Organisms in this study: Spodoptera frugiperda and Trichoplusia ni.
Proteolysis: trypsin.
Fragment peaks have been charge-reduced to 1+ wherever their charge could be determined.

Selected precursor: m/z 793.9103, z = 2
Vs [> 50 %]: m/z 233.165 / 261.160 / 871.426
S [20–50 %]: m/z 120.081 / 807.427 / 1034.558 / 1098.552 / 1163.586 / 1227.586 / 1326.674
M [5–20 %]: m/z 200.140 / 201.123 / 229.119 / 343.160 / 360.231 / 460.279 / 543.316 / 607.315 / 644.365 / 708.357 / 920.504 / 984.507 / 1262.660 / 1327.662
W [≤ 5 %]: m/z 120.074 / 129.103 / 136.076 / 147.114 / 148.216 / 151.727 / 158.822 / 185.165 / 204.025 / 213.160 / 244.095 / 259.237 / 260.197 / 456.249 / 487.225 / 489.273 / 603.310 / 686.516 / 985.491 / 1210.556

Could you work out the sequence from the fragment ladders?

The 2+ precursor ion, m/z 793.9103, has neutral mass 1585.806 Da.

Beginning at water plus a proton (19.018), read the y ions from the C-terminus:
y1 147.114: +128.096 = K
y2 260.197: +113.083 = L/I
y4 460.279: +200.082 = a gap (could be A + E, in either order)
y5 607.315: +147.036 = M(+15.99)
y6 708.357: +101.042 = T
y7 871.426: +163.069 = Y
y8 984.507: +113.081 = L/I
y9 1098.552: +114.045 = N
y10 1227.586: +129.034 = E
The gap from the last y ion to the whole peptide (MH+) is 359.23, which corresponds to a gap of unknown composition

b series, read from the N-terminus, beginning at a proton (1.007):
b2 261.160: +260.153 = a gap (could be F + L/I, in either order)
b3 360.231: +99.071 = V
b4 489.273: +129.042 = E
b5 603.310: +114.037 = N

That gives <gap 260.153>VENLYTM(+15.99)<gap 200.082>LK; these steps do not settle the rest. Leu and Ile weigh the same, so both are written L.

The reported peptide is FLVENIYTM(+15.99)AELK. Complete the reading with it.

Gap 260.153 -> FL (260.152)
Gap 200.082 -> AE (200.080)
Its calculated mass is 1585.806 Da, and the precursor gives 1585.806.

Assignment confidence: very strong, 99%
Fragment matches: 147.114 [y1 +K] | 260.197 [y2 +L] | 460.279 [y4 +AE] | 607.315 [y5 +M(+15.99)] | 708.357 [y6 +T] | 871.426 [y7 +Y] | 984.507 [y8 +I] | 1098.552 [y9 +N] | 1227.586 [y10 +E] | 1326.674 [y11 +V] | 261.160 [b2 +FL] | 360.231 [b3 +V] | 489.273 [b4 +E] | 603.310 [b5 +N] | 129.103 [y1-H2O] | 543.316 [y5-CH4SO] | 644.365 [y6-CH4SO] | 807.427 [y7-CH4SO] | 1034.558 [y9-CH4SO] | 1210.556 [y10-NH3] | 1262.660 [y11-CH4SO] | 233.165 [a2] | 185.165 [int(LV-CO)] | 201.123 [int(VE-CO)] | 213.160 [int(LV)] | 229.119 [int(VE)] | 244.095 [int(EN)] | 343.160 [int(VEN)] | 456.249 [int(LVEN)] | 120.081 [immonium F] | 136.076 [immonium Y]